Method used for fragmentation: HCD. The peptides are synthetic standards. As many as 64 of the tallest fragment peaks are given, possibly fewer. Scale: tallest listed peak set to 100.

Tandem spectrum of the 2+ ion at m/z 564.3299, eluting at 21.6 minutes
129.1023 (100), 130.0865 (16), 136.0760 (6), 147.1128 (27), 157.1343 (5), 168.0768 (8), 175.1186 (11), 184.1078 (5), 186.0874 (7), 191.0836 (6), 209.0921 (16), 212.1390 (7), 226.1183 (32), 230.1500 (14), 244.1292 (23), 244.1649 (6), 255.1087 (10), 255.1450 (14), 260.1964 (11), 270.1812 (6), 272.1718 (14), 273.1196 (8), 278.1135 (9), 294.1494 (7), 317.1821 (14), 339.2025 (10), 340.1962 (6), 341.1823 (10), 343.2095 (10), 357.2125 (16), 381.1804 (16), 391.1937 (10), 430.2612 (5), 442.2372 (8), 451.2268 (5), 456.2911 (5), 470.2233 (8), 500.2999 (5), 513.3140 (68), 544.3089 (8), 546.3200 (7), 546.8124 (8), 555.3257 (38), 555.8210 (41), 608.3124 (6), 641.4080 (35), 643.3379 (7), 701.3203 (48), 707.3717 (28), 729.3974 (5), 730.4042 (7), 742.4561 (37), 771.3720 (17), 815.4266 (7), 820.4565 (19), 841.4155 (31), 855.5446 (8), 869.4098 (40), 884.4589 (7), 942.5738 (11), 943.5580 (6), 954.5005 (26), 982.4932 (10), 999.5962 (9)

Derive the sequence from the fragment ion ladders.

The precursor has m/z 564.3299 and charge 2+, which gives a neutral mass of 1126.645 Da.

Start at 19.018 (water plus a proton) and follow the y series from the C-terminus:
y1 175.1186: +156.1008 = R
y2 272.1718: +97.0532 = P
y3 343.2095: +71.0377 = A
y4 456.2911: +113.0816 = L/I
y5 513.3140: +57.0229 = G
y6 641.4080: +128.0940 = K
y7 742.4561: +101.0481 = T
y8 855.5446: +113.0885 = L/I
y9 942.5738: +87.0292 = S
y10 999.5962: +57.0224 = G
From: last y ion; to: whole peptide (MH+); difference: 128.06 = Q

b series, reading in from the N-terminus, initial value a proton (1.007):
b2 186.0874: +185.0801 = a gap that could be A + N, or G + Q
b3 273.1196: +87.0322 = S

The spectrum is assigned to QGSLTKGLAPR, calculated mass 1126.646 Da. The ladders do not distinguish L from I.

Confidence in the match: confident
Interpreted peaks: y1 = 175.1186; y2 = 272.1718; y3 = 343.2095; y4 = 456.2911; y5 = 513.3140; y6 = 641.4080; y7 = 742.4561; y8 = 855.5446; y9 = 942.5738; y10 = 999.5962; y10^2 = 500.2999; b2 = 186.0874; b3 = 273.1196; y2-NH3 = 255.1450; b2-H2O = 168.0768; b3-H2O = 255.1087; b5-NH3 = 470.2233; precursor-H2O^2 = 555.3257; precursor-NH3^2 = 555.8210; internal GLAP = 339.2025